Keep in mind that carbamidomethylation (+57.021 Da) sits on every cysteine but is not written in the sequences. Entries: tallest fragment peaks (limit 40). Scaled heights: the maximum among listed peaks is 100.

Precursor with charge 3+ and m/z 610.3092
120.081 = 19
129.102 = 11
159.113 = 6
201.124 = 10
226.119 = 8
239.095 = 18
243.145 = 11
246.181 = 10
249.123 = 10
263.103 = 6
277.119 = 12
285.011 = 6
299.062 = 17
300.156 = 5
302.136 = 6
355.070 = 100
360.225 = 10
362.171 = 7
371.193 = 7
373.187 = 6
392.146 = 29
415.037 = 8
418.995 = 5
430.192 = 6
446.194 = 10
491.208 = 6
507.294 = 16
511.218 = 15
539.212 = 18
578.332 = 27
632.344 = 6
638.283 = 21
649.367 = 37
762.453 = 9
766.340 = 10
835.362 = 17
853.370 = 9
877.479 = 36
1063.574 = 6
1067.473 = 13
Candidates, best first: {"FEDFVQSVDIAAFNKV": "99%"}
Explained intensity: 64%
Taxon: Trichoplusia ni
Order not fixed by the main ion series: F1-E2, K15-V16
Annotated peaks: 120.081 = imm(F), 243.145 = int NK, 246.181 = y2, 249.123 = a2, 263.103 = int DF, 277.119 = b2, 300.156 = int DIA, 302.136 = int SVD, 360.225 = y3, 362.171 = int DFV, 371.193 = int DIAA, 392.146 = b3, 430.192 = int QSVD, 507.294 = y4, 511.218 = a4, 539.212 = b4, 578.332 = y5, 632.344 = y6-17, 638.283 = b5, 649.367 = y6, 762.453 = y7, 766.340 = b6, 835.362 = b7-18, 853.370 = b7, 877.479 = y8, 1063.574 = y10, 1067.473 = b9

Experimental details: Species listed for the study: Spodoptera frugiperda and Trichoplusia ni. The sample: strain: High Five; material: cells; extract: tryptic peptides, high pH reversed-phase prefractionated; method: MaxQuant Andromeda peak list, HCD FTMS. The sample was digested using trypsin. Fragment m/z values are singly charged equivalents where a charge could be assigned, and as recorded otherwise.